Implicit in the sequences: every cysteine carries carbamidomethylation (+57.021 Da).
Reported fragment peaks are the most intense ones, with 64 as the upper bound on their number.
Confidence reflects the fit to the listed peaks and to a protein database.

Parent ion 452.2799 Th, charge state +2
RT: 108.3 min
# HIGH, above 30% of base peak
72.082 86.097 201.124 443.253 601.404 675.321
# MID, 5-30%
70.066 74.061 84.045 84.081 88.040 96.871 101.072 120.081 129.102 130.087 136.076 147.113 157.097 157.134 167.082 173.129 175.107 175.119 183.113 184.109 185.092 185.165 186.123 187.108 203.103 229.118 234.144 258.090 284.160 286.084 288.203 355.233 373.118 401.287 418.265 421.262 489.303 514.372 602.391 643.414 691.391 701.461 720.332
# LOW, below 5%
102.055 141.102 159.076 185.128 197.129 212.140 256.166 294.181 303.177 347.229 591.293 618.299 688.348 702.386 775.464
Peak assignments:
147.11 y1
234.14 y2
347.23 y3
418.27 y4
489.30 y5
602.39 y6
701.46 y7
203.10 b2
129.10 y1-H2O
130.09 y1-NH3
201.12 y4-NH3^2
185.09 b2-H2O
284.16 b3-H2O
74.06 a1
175.11 a2
157.13 int(IA-CO)
185.13 int(IA)
256.17 int(IAA)
355.23 int(VIAA)
72.08 Imm-V
84.08 Imm-K-NH3
86.10 Imm-L/I
Peptide candidates:
1. TTVIAALSK (very strong)
Chemical formula: C40H74N10O13 | Theoretical neutral mass: 902.5437 Da | Mass error: +1.7 ppm | Share of listed intensity explained: 47% | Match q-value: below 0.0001 | Measured neutral mass: 902.545 Da | Order not shown by the fragments: none

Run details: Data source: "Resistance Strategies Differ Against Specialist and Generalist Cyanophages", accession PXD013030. Conditions of this sample: organism: Synechococcus; treatment: cyanophage infection. The sample was digested using trypsin. MS instrument: Q Exactive | fragmentation: HCD.